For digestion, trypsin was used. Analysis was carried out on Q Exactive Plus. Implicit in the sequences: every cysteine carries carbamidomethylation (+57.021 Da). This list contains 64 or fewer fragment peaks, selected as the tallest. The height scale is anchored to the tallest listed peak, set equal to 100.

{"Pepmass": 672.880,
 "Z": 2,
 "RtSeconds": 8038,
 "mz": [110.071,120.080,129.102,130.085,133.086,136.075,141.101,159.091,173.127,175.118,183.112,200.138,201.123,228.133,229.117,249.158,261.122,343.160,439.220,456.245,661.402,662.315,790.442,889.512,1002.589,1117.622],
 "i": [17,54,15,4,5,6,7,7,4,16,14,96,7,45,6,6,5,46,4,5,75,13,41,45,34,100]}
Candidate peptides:
1) NIDLVEPYILR [0.99]
PTMs: none; Chemical formula: C62H101N15O18; Calculated mass: 1343.7449 Da; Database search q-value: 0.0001; Precursor neutral mass: 1343.745 Da; Order not fixed by the main ion series: N1-I2, P7-L10
Peak labels:
mz,ion
136.075,Y immonium
175.118,y1
200.138,a2
201.123,int(ID-CO)
228.133,b2
229.117,int(ID)
261.122,int(PY)
343.160,b3
439.220,b4-NH3
456.245,b4
661.402,y5
790.442,y6
889.512,y7
1002.589,y8
1117.622,y9